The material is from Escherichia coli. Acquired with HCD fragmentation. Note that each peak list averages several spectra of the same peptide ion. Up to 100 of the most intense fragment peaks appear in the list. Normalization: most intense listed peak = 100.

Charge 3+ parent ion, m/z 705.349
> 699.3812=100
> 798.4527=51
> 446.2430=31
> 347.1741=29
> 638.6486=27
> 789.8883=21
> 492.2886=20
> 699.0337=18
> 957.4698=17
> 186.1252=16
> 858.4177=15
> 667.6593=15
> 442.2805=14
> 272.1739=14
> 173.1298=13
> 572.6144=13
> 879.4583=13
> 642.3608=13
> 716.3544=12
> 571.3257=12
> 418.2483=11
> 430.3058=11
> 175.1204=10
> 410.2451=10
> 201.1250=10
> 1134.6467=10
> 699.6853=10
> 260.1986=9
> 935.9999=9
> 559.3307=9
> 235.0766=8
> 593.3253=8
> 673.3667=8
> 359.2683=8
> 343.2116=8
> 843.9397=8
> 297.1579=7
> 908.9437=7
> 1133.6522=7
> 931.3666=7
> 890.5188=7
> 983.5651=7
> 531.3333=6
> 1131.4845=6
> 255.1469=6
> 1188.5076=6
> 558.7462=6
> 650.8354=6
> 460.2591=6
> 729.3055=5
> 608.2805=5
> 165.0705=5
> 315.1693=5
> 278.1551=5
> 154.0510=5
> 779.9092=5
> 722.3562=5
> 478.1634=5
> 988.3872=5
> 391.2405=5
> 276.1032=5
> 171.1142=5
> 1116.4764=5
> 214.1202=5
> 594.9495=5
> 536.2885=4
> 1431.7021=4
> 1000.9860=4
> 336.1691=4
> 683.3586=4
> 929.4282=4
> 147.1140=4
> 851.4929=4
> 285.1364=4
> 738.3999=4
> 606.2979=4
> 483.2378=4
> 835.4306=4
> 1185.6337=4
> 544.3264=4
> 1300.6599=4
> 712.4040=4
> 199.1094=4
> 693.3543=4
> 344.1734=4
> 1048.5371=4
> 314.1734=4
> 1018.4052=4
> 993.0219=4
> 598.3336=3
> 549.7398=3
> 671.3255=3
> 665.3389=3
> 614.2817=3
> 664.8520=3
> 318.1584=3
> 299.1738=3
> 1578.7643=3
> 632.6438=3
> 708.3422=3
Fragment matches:
y1 +R	175.1204
y2 +P	272.1739
y3 +A	343.2116
y4 +V	442.2805
y5 +E	571.3257
y6 +A	642.3608
y7 +G	699.3812
y8 +V	798.4527
y10 +GK	983.5651
y10++	492.2886
y12 +SD	1185.6337
y12++	593.3253
y13 +D	1300.6599
y13++	650.8354
y14 +M	1431.7021
y14++	716.3544
y15 +F	1578.7643
y15++	789.8883
y16++ +H	858.4177
y17++ +T	908.9437
y17+++	606.2979
y18++ +P	957.4698
y18+++	638.6486
y19++ +S	1000.9860
y19+++	667.6593
b2 +IS	201.1250
b5 +PTH	536.2885
b6 +F	683.3586
b8 +MD	929.4282
b10 +SD	1131.4845
b11 +G	1188.5076
b13++ +KV	708.3422
y2-NH3	255.1469
a2	173.1298
prec-NH3+++	699.6853
int. VA	171.1142
int. GK	186.1252
int. PT	199.1094
int. HF	285.1364
int. PTH-H2O	318.1584
int. PTH	336.1691
int. PTHF	483.2378
int. PTHFM	614.2817
int. PTHFMD	729.3055
Suggested sequence: ISPTHFMDSDGKVGAEVAPR - 0.99
Chemical formula: C91H144N26O30S
Explained intensity: 57%
Cleavages seen: 18 of 19
Order not fixed by the main ion series: S9-D10